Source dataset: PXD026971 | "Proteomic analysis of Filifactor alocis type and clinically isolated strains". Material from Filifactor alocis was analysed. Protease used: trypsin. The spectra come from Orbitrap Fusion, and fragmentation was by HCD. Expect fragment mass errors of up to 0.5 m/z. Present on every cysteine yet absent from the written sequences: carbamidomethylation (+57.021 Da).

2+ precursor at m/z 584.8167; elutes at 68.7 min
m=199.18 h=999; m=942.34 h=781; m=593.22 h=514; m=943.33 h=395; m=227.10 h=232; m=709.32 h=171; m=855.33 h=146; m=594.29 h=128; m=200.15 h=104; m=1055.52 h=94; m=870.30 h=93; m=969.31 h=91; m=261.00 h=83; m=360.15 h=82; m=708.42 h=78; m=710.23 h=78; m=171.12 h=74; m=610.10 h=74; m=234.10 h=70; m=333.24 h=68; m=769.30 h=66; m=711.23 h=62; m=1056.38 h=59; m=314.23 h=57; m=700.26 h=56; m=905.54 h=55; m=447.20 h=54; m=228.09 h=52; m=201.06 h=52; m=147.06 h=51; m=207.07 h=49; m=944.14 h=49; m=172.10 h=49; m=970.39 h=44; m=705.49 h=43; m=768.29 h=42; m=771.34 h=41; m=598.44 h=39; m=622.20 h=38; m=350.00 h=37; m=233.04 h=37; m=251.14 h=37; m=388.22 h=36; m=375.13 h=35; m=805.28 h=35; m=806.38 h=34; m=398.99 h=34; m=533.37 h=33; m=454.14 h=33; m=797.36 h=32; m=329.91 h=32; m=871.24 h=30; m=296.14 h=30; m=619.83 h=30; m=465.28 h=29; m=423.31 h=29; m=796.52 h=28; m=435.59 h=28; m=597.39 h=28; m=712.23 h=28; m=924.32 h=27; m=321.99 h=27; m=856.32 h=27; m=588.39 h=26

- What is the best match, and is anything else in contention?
  IISFDPYVSK
Conf.: 0.99

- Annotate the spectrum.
  199.18 a2
942.34 y8
593.22 y5
943.33 y8 M+1
227.10 b2
855.33 y7
594.29 y5 M+1
1055.52 y9
708.42 y6
234.10 y2
333.24 y3
1056.38 y9 M+1
314.23 b3
147.06 y1
296.14 b3-H2O
924.32 y8-H2O
856.32 y7 M+1

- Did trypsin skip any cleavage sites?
  Count: 0.

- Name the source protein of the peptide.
  4-phosphoerythronate dehydrogenase (pdxB, D6GQH3), residues 174 to 183.

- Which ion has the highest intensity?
  At m/z 199.18 the ion is a2, which denotes the first 2 residues (II), charge 1+, minus CO.

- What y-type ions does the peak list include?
  y1, y2, y3, y5, y6, y7, y8 and y9.